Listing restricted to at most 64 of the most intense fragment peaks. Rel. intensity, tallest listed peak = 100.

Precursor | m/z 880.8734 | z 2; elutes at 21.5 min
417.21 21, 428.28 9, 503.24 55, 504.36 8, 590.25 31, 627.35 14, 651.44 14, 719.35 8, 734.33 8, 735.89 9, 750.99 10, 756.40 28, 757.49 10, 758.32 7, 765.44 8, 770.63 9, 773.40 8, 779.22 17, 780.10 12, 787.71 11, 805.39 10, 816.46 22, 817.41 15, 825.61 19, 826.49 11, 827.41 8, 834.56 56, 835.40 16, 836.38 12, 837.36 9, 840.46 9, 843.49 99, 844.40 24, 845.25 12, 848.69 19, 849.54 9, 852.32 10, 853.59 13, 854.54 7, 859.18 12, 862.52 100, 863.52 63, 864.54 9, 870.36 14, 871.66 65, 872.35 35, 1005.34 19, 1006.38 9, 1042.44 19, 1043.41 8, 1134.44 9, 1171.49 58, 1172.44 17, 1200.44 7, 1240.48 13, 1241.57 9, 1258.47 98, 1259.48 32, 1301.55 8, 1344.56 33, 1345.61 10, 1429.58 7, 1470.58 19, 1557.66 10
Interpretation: MERPLENGDESPDSQG, 99%
Formula: C69H109N21O31S; Precursor error: +0.2 ppm; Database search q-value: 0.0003; Neutral mass: 1759.732 Da; Order taken from the database: M1-E2, P4-L5, G8-D9, P12-D13
Labelled peaks: b3 = 417.21 | y5 = 503.24 | y5 M+1 = 504.36 | y6 = 590.25 | b5 = 627.35 | y7 = 719.35 | b13(2+) = 735.89 | y14(2+) = 750.99 | b6 = 756.40 | b6 M+1 = 757.49 | y8 or b15-H2O(2+) = 834.56 | b15(2+) = 843.49 | b7-H2O = 852.32 | b7 = 870.36 | precursor-H2O(2+) = 871.66 | y10 = 1005.34 | y10 M+1 = 1006.38 | b9 = 1042.44 | b9 M+1 = 1043.41 | y11 = 1134.44 | b10 = 1171.49 | b10 M+1 = 1172.44 | b11-H2O = 1240.48 | b11-H2O M+1 = 1241.57 | b11 = 1258.47 | b11 M+1 = 1259.48 | y13 = 1344.56 | y13 M+1 = 1345.61 | b13 = 1470.58 | b14 = 1557.66

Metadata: Recorded for this sample: run type: standard; material: synthetic tryptic peptide pool. Acquired on Orbitrap Fusion ETD with CID. The fragment scans are low resolution (about ±0.5 m/z). No biological sample was used; the peptides were synthesised.